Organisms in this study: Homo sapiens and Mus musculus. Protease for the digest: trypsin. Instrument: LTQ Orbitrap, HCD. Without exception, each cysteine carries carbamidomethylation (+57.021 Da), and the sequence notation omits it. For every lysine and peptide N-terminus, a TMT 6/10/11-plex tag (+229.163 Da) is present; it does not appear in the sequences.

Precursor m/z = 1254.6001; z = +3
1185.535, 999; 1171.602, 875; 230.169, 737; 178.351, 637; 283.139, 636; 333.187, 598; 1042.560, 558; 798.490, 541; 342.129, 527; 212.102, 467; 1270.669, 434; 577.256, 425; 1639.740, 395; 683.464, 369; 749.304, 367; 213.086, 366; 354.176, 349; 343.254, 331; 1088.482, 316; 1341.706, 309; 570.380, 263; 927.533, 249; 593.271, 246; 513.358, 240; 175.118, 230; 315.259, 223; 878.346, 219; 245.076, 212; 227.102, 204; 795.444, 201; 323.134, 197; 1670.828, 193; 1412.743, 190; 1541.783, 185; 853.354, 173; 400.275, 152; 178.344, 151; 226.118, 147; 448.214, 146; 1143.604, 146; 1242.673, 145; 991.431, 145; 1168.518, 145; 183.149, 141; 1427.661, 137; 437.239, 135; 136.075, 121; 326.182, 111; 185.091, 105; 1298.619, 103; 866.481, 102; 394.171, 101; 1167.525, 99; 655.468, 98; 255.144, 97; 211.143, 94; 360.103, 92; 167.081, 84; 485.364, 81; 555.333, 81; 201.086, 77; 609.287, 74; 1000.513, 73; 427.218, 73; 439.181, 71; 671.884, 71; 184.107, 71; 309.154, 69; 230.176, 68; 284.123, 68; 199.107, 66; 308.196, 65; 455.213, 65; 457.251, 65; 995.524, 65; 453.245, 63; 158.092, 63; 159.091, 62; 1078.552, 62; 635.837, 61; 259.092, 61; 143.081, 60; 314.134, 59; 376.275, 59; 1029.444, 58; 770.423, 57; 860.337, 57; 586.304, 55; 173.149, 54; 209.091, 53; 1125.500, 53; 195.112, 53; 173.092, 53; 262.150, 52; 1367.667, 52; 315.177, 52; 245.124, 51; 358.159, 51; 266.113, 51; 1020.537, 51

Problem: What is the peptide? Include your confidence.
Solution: LGLGIDEDEVAAEEPNAAVPDEIPPLEGDEDASR, very high

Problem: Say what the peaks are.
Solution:
m/z 143.081: internal AA
m/z 158.092: y1-NH3
m/z 173.092: internal AE-CO
m/z 175.118: y1
m/z 183.149: internal IP-CO
m/z 184.107: internal PN-CO
m/z 185.091: internal PD-CO
m/z 195.112: internal PP
m/z 199.107: internal EP-CO
m/z 201.086: internal AE
m/z 209.091: internal EP-H2O
m/z 211.143: internal IP
m/z 212.102: internal PN
m/z 213.086: internal PD
m/z 227.102: internal EP
m/z 230.169: intact tag
m/z 245.076: internal DE
m/z 245.124: y2-NH3
m/z 259.092: internal EE
m/z 262.150: y2
m/z 283.139: internal PNA
m/z 308.196: internal IPP
m/z 315.177: y3-H2O
m/z 315.259: a1
m/z 333.187: y3
m/z 342.129: internal PDE
m/z 343.254: b1
m/z 354.176: internal PNAA
m/z 358.159: internal IDE
m/z 360.103: internal DED
m/z 400.275: b2
m/z 437.239: internal EIPP
m/z 448.214: y4
m/z 453.245: internal PNAAV
m/z 455.213: internal PDEI
m/z 485.364: a3
m/z 513.358: b3
m/z 570.380: b4
m/z 577.256: y5
m/z 593.271: y11 2+
m/z 609.287: internal PPLEGD
m/z 655.468: a5
m/z 683.464: b5
m/z 749.304: y7
m/z 798.490: b6
m/z 860.337: y8-H2O
m/z 878.346: y8
m/z 927.533: b7
m/z 991.431: y9
m/z 1042.560: b8
m/z 1088.482: y10
m/z 1143.604: a9
m/z 1167.525: y11-H2O
m/z 1168.518: y11-NH3
m/z 1171.602: b9
m/z 1185.535: y11
m/z 1242.673: a10
m/z 1270.669: b10
m/z 1298.619: y12
m/z 1341.706: b11
m/z 1412.743: b12
m/z 1427.661: y13
m/z 1541.783: b13
m/z 1639.740: y15
m/z 1670.828: b14

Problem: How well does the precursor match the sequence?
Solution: A theoretical m/z of 1254.6075 puts the error at -5.9 ppm.

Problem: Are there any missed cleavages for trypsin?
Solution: Missed cleavages: none.

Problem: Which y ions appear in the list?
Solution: y1, y2, y3, y4, y5, y7, y8, y9, y10, y11, y12, y13 and y15.

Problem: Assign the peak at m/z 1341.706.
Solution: The peak at m/z 1341.706 is the ion b11, which here means the first 11 residues (LGLGIDEDEVA), charge 1+.